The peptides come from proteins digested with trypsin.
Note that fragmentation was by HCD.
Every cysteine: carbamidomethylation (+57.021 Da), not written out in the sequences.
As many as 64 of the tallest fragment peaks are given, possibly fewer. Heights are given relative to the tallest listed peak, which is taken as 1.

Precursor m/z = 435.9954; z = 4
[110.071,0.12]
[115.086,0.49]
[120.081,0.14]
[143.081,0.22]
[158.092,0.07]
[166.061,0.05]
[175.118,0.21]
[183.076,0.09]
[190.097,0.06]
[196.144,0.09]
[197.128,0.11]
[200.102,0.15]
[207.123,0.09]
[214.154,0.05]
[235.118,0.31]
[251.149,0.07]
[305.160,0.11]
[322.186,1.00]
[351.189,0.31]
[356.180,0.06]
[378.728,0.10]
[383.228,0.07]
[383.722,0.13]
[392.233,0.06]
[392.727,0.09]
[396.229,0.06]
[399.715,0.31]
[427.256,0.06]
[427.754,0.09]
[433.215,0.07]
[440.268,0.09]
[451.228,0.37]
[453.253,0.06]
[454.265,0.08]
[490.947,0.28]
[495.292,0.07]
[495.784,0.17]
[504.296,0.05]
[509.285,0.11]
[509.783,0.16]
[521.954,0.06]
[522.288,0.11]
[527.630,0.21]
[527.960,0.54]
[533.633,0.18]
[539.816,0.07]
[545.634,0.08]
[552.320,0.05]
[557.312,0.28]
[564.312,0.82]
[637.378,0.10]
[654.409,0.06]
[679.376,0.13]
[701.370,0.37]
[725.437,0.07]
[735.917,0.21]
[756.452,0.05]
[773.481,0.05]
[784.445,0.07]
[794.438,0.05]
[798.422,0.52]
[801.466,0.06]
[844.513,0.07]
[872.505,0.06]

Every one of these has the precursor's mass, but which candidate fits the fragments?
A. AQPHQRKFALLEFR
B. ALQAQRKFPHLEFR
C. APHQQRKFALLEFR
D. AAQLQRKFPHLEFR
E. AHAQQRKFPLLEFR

Best fit: D
Matched b and y ion counts: 6 for A, 11 for B, 5 for C, 15 for D and 5 for E.

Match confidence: 99%
Fragment assignments:
Imm-H: 110.07
a2: 115.09
Imm-F: 120.08
b2: 143.08
y1-NH3: 158.09
y1: 175.12
int AQ: 200.10
int PH-CO: 207.12
int PH: 235.12
int HL: 251.15
y2-NH3: 305.16
y2: 322.19
y5 2+: 351.19
y6 2+: 399.72
y3-H2O: 433.22
y3: 451.23
y10 3+: 453.25
y11 3+: 490.95
y12 3+: 533.63
y13 3+: 557.31
y4: 564.31
y10 2+: 679.38
y5: 701.37
y11 2+: 735.92
y6: 798.42